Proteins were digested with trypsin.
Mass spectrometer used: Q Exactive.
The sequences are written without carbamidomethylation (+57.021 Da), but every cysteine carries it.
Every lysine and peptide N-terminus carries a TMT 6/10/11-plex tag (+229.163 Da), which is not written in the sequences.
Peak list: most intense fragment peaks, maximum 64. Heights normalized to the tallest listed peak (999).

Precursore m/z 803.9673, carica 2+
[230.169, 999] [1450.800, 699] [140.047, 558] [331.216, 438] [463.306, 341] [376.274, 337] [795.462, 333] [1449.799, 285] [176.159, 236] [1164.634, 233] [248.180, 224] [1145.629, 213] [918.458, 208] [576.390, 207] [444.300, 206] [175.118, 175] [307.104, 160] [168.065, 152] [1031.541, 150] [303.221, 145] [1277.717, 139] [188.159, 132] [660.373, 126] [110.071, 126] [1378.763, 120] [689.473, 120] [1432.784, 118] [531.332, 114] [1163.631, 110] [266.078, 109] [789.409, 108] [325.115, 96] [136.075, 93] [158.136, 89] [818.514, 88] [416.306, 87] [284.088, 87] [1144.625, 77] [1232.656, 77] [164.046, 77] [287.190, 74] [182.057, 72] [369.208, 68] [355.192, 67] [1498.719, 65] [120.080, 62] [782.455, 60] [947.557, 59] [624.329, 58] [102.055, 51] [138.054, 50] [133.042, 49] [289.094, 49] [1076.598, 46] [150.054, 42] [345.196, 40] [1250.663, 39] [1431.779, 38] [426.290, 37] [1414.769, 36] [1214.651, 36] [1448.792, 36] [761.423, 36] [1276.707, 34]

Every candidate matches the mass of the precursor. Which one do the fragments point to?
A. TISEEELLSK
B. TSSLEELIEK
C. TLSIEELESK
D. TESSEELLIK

Select A (TISEEELLSK).

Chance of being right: 0.99
Peak labels: imm. E (102.06); whole tag (230.17); a1 (303.22); b1 (331.22); y1 (376.27); a2 (416.31); b2-H2O (426.29); b2 (444.30); y2 (463.31); b3 (531.33); y3 (576.39); b4 (660.37); y4 (689.47); a5 (761.42); b5 (789.41); y5 (818.51); b6 (918.46); y6 (947.56); b7 (1031.54); y7 (1076.60); b8 (1144.63); y8-H2O (1145.63); y8 (1163.63); y9 (1276.71)